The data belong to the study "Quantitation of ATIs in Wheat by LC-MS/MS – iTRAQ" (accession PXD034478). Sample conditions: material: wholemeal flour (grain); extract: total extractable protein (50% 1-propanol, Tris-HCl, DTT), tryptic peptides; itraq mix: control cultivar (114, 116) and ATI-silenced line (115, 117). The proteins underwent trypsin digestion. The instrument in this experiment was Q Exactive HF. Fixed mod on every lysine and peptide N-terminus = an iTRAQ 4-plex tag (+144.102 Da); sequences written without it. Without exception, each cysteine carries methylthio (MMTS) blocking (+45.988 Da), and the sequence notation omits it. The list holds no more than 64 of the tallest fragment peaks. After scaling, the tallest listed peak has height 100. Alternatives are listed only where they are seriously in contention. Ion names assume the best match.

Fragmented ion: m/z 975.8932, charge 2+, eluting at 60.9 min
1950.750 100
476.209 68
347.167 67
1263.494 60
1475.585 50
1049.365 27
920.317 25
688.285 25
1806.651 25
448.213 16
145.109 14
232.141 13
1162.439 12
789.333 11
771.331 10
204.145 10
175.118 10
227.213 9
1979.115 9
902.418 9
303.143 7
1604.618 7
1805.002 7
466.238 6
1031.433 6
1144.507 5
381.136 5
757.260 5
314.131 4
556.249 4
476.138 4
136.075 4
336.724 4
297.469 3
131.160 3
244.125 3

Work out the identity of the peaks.
175.118 y1 +R, 381.136 y3 +GC, 757.260 y6 +CNL, 920.317 y7 +Y, 1049.365 y8 +E, 1162.439 y9 +I, 1263.494 y10 +T, 1475.585 y12 +PD, 1604.618 y13 +E, 232.141 b1 +S, 347.167 b2 +D, 476.209 b3 +E, 688.285 b5 +PD, 789.333 b6 +T, 902.418 b7 +I, 771.331 b6-H2O, 204.145 a1, 448.213 a3, 314.131 int. PDT, 136.075 Y immonium, 145.109 intact tag

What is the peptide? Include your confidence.
SDEPDTIEYCNLGCR
Estimated confidence: 99%
Alternatives: nothing close

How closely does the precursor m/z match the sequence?
Taking 975.8947 as the calculated m/z, the error equals -1.6 ppm.

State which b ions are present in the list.
b1, b2, b3, b5, b6 and b7.

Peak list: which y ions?
y1, y3, y6, y7, y8, y9, y10, y12 and y13.

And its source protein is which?
Alpha-1-purothionin (THI1.1, P01544, Triticum aestivum), residues 68 to 82; the same sequence is also encoded elsewhere (other genes: 5).